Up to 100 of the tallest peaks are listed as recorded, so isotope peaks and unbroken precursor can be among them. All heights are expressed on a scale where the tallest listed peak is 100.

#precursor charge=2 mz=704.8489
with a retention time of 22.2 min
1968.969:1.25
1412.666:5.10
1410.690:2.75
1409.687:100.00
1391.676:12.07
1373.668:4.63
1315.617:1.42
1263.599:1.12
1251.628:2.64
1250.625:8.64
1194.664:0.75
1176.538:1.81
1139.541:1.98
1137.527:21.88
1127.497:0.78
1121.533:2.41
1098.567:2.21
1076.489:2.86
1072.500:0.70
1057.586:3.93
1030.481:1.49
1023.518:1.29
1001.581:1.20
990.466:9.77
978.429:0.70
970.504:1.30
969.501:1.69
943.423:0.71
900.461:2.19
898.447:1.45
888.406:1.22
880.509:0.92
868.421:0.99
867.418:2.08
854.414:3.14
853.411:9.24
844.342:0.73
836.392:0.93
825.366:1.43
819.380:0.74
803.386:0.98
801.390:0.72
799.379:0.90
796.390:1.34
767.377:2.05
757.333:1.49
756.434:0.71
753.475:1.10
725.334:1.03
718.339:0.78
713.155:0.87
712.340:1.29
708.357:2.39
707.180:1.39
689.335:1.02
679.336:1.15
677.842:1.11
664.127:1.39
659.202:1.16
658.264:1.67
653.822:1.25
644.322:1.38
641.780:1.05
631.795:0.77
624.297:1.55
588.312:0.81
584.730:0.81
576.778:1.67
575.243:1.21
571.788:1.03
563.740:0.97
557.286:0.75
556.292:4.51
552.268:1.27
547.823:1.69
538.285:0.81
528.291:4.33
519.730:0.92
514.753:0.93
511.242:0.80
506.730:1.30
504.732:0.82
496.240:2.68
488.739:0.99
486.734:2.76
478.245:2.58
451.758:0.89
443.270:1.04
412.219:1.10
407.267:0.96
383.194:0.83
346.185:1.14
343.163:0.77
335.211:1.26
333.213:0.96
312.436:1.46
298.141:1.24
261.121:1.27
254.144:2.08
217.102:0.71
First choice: GTIFHSSSVC(+57.02)VSK - almost certain
Modified residues: carbamidomethylation on C10 | Precursor error: +1.1 ppm | Matched intensity: 26% | Bond coverage: 7 of 12 | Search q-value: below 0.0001 | Source protein: Candidate beta-glycosyltransferase Glycosyltransferase family 2 (Fjoh_0343, A5FN38) | Neutral mass: 1407.683 Da | Order not shown by the fragments: G1-T2, S8-C10, V11-S12
Assignments: 333.213: y3; 679.336: y6; 853.411: y8; 990.466: y9; 1137.527: y10; 1250.625: y11; 556.292: b5; 1076.489: b10; 631.795: b12^2+; 836.392: y8-17; 486.734: y9-18^2+; 538.285: b5-18; 712.340: b7-18; 799.379: b8-18; 898.447: b9-18; 528.291: a5; 854.414: y8 iso1; 1251.628: y11 iso1

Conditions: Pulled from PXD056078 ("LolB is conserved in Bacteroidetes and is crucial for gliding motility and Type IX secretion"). Sample: Flavobacterium johnsoniae. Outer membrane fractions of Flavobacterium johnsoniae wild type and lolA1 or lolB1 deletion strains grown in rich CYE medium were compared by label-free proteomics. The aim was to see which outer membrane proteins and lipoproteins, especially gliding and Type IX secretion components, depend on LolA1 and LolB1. The sample was digested using trypsin. Mass spectrometer used: timsTOF Pro.